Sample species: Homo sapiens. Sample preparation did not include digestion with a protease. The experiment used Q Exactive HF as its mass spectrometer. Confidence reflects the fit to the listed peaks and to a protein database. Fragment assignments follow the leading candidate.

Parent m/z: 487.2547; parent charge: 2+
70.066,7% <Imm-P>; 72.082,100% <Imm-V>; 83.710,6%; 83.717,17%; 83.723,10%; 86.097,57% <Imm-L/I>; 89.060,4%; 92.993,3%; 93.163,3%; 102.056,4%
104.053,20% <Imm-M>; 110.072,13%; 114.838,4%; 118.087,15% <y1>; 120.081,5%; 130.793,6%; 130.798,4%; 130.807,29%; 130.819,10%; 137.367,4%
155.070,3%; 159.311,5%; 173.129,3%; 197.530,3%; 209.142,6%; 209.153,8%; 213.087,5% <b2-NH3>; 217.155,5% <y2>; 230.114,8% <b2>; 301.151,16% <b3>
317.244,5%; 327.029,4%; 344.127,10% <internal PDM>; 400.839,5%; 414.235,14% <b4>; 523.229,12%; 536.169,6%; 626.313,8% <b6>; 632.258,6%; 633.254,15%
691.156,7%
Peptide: TQALPDMVV (very high, 99%)
Modified residues: none
Protein: Protein NDRG1 (NDRG1, Q92597)
Protein positions: 184-192
Protein's organism: Homo sapiens
Measured neutral mass: 972.495 Da
Residues whose order the peaks leave open: T1-Q2, P5-D6